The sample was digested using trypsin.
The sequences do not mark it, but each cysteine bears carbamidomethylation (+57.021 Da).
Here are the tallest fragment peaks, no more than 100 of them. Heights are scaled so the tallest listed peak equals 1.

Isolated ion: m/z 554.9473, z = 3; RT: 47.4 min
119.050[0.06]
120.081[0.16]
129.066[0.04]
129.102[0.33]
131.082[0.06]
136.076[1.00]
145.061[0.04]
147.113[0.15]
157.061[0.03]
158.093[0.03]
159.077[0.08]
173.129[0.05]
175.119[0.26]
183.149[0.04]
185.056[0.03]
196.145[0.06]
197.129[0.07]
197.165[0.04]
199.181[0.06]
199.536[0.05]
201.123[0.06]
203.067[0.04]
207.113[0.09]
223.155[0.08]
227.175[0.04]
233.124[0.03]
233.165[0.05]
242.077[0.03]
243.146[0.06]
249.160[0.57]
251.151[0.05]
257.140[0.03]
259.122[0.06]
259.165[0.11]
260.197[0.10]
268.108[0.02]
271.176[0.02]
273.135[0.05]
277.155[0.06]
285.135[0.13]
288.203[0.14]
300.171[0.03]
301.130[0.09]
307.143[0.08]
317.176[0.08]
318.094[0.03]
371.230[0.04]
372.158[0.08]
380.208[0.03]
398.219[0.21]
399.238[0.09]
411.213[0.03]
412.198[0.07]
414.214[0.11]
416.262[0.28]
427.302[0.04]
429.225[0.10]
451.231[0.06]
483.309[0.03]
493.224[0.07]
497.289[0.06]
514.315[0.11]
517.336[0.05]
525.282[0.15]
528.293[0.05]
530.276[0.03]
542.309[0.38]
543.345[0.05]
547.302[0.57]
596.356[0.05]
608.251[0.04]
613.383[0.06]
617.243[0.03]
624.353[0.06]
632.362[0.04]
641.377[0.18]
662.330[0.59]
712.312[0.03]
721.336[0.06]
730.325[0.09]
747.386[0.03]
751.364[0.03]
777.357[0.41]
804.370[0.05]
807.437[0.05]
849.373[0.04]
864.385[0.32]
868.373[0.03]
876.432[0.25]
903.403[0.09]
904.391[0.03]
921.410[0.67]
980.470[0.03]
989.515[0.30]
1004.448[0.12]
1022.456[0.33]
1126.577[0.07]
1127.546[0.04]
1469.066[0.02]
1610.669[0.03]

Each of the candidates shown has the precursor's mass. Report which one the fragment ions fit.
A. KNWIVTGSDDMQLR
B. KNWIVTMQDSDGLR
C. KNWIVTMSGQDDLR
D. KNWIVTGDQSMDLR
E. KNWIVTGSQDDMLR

KNWIVTGSDDMQLR, choice A. Compare the matched b and y ions: 13 for A, 8 for B, 8 for C, 9 for D and 10 for E.

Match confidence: near certain, 99%
Marked peaks:
- 131.082: int TG-CO
- 145.061: int GS
- 158.093: y1-NH3
- 159.077: int TG
- 173.129: int VT-CO
- 175.119: y1
- 185.056: int SD-H2O
- 201.123: int VT
- 203.067: int SD
- 243.146: b2
- 271.176: y2-NH3
- 273.135: int NW-CO
- 288.203: y2
- 300.171: int WI
- 301.130: int NW
- 318.094: int SDD
- 371.230: int IVTG
- 399.238: y3-NH3
- 411.213: b3-H2O
- 412.198: b3-NH3
- 414.214: int NWI
- 416.262: y3
- 429.225: b3
- 514.315: a4
- 525.282: b4-NH3
- 530.276: y4-NH3
- 542.309: b4
- 547.302: y4
- 613.383: a5
- 624.353: b5-NH3
- 641.377: b5
- 662.330: y5
- 777.357: y6
- 864.385: y7
- 903.403: y8-H2O
- 904.391: y8-NH3
- 921.410: y8
- 1004.448: y9-H2O
- 1022.456: y9
Probable co-eluting peptide: YIIFHIEDDKEIK (3+, m/z 554.96): y1 147.113, y2 260.197, b2 277.155, y4 517.336, y5 632.362, y6 747.386, y7 876.432, y8 989.515, y9 1126.577